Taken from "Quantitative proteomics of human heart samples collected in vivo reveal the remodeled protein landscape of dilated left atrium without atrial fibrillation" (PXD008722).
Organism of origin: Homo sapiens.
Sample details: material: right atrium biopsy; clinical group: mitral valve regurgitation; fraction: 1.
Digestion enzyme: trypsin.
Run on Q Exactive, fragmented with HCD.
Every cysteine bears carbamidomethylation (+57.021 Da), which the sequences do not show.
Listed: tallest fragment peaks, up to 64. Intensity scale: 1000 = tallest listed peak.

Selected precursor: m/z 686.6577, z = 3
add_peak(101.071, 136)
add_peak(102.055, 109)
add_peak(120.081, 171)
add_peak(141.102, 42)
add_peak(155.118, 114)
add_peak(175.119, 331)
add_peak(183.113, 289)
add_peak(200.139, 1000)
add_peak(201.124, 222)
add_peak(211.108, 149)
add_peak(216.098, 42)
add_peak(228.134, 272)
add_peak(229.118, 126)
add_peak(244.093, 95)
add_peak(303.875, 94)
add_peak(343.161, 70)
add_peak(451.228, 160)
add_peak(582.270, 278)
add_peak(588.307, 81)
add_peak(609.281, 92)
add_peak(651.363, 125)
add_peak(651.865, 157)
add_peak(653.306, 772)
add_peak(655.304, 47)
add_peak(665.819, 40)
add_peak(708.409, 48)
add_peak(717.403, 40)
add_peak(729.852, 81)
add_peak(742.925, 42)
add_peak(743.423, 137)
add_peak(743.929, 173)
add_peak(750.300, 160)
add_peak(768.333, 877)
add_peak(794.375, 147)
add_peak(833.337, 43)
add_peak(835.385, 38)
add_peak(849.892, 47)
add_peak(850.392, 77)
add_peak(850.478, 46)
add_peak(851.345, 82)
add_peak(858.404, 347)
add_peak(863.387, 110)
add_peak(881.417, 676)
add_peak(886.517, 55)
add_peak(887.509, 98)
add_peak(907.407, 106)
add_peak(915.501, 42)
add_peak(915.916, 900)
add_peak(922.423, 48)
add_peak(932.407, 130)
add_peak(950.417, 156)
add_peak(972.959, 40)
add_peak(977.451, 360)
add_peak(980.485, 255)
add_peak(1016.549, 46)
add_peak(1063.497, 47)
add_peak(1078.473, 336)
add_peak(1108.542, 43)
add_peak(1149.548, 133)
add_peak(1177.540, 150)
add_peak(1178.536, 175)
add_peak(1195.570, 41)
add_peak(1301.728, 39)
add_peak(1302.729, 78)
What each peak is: 175.119 y1 | 451.228 y3 | 582.270 y4 | 653.306 y5 | 768.333 y6 | 881.417 y7 | 980.485 y8 | 1108.542 y9 | 1195.570 y10 | 794.375 y13^2+ | 858.404 y14^2+ | 915.916 y15^2+ | 228.134 b2 | 343.161 b3 | 750.300 b6 | 863.387 b7 | 950.417 b8 | 1078.473 b9 | 1177.540 b10 | 849.892 y14-17^2+ | 907.407 y15-17^2+ | 211.108 b2-17 | 932.407 b8-18 | 200.139 a2 | 835.385 a7 | 922.423 a8 | 1149.548 a10 | 183.113 internal LS-18 | 201.124 internal LS | 216.098 internal SQ | 229.118 internal LD | 244.093 internal DQ | 101.071 Imm-Q | 102.055 Imm-E | 120.081 Imm-F | 850.392 y14-17^2+ isotope | 1178.536 b10 isotope
Potential peptides:
1) NLDQEQLSQVLDAMFER, carrying a sodium ion in place of a proton (+21.982 Da) at an undetermined site, 90%
From protein: cAMP-dependent protein kinase type II-alpha regulatory subunit (PRKAR2A, P13861); Protein positions: 142-158; Species: Homo sapiens; Neutral mass: 2056.951 Da